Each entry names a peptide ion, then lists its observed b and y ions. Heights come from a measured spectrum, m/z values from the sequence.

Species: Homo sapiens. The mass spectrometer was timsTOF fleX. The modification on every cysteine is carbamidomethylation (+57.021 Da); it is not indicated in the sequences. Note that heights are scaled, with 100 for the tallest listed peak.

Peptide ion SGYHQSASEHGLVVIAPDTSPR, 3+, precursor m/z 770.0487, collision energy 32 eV
ion at 856.452, 61.9 [y8]
ion at 924.947, 84.1 [b18(2+)]
ion at 932.482, 100.0 [y18(2+)]
ion at 955.521, 63.5 [y9]
ion at 1018.987, 66.7 [b20(2+)]
ion at 1054.589, 82.5 [y10]
ion at 1084.444, 15.9 [b10]

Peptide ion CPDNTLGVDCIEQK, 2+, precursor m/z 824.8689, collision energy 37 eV
ion at 373.118, 32.0 [b3]
ion at 588.208, 13.3 [b5]
ion at 891.424, 42.7 [y7]
ion at 948.445, 38.7 [y8]
ion at 972.409, 21.3 [b9]
ion at 1061.530, 37.3 [y9]
ion at 1132.440, 100.0 [b10]

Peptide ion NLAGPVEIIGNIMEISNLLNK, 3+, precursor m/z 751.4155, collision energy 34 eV
ion at 531.287, 29.0 [y9(2+)]
ion at 681.357, 57.9 [b7]
ion at 794.441, 80.3 [b8]
ion at 907.525, 14.5 [b9]
ion at 930.525, 93.4 [y8]
ion at 949.027, 64.5 [y17(2+)]
ion at 964.546, 42.1 [b10]
ion at 977.538, 100.0 [y18(2+)]
ion at 1013.056, 82.9 [y19(2+)]
ion at 1061.566, 86.9 [y9]
ion at 1069.598, 46.0 [y20(2+)]
ion at 1078.589, 72.4 [b11]
ion at 1174.650, 13.2 [y10]
ion at 1288.693, 88.1 [y11]

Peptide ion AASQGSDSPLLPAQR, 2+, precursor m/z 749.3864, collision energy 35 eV
ion at 704.285, 61.4 [b8]
ion at 801.337, 38.6 [b9]
ion at 881.520, 68.6 [y8]
ion at 914.421, 34.3 [b10]
ion at 996.547, 14.3 [y9]
ion at 1027.505, 100.0 [b11]
ion at 1083.579, 81.4 [y10]
ion at 1140.601, 17.1 [y11]

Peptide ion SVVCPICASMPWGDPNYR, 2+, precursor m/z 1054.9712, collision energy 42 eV
ion at 887.411, 25.5 [b8]
ion at 974.443, 72.4 [b9]
ion at 1004.458, 100.0 [y8]
ion at 1105.484, 55.3 [b10]
ion at 1135.499, 53.2 [y9]